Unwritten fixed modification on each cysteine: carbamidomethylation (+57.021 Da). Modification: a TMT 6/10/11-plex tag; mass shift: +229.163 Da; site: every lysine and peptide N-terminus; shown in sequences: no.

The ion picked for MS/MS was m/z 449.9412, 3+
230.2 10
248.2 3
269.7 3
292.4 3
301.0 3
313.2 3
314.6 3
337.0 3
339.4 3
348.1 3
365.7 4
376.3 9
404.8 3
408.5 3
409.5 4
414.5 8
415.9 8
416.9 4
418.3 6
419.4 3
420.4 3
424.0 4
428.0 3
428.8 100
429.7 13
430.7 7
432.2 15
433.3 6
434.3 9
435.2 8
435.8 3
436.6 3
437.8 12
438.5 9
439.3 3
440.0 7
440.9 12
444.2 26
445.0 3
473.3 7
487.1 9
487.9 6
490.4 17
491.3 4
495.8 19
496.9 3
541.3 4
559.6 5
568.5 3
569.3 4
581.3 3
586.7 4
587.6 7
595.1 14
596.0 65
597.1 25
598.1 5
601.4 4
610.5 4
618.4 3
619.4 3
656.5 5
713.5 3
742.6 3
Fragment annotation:
y1	376.3
y2	490.4
y3	618.4
b7^2	487.1
parent-H2O^3	444.2
y2 isotope	491.3
Proposed sequence: RLSSGQNK
ID confidence: 99%
Modified residues: only the fixed ones | Elemental formula: C51[13C]8H104N16[15N]2O17 | Precursor mass error: -1.3 ppm | Bond coverage: 3 of 7 | Species: Homo sapiens | Residues the ladder does not order: R1-G5

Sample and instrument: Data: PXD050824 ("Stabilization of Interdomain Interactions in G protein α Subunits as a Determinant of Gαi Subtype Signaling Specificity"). The specimen is from Homo sapiens. Protease: trypsin. The peptide ions were fragmented by CID; the mass spectrometer was Orbitrap Fusion. Fragment masses are of low resolution, good to about 0.5 m/z.